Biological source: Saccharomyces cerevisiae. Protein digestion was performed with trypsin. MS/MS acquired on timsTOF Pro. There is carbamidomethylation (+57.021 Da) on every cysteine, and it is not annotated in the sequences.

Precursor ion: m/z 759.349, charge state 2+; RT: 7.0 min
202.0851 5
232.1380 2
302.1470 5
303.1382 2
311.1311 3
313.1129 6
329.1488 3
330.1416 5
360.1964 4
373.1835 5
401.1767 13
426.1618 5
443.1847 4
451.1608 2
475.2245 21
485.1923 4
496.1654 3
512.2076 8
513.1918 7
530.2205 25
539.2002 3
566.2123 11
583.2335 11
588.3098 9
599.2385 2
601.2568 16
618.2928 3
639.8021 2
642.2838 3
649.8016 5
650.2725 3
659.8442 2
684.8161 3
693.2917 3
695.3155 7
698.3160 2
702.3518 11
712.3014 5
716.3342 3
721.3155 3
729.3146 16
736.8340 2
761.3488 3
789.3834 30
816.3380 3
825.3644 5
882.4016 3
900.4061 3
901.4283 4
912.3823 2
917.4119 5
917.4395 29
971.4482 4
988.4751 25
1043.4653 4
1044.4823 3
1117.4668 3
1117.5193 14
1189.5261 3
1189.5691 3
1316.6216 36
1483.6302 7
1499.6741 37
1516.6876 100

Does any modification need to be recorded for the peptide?
No, none.

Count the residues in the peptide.
14 residues.

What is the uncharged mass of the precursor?
With 1.00728 as the proton mass, (m/z − 1.00728) × 2 = 1516.683 Da.

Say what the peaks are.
{"232.1380": "y2 +GR", "360.1964": "y3 +Q", "475.2245": "y4 +D", "588.3098": "y5 +I", "702.3518": "y6 +N", "789.3834": "y7 +S", "917.4395": "y8 +Q", "988.4751": "y9 +A", "1117.5193": "y10 +E", "1316.6216": "y12 +QA", "202.0851": "b2 +SN", "330.1416": "b3 +Q", "401.1767": "b4 +A", "530.2205": "b5 +E", "601.2568": "b6 +A", "729.3146": "b7 +Q", "816.3380": "b8 +S", "1043.4653": "b10 +NI", "900.4061": "y8-NH3", "971.4482": "y9-NH3", "649.8016": "y12-H2O²⁺", "313.1129": "b3-NH3", "512.2076": "b5-H2O", "513.1918": "b5-NH3", "912.3823": "b9-H2O", "302.1470": "a3", "373.1835": "a4", "443.1847": "int. NQAE"}

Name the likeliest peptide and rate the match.
SNQAEAQSNIDQGR (confident)

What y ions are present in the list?
y2, y3, y4, y5, y6, y7, y8, y9, y10 and y12.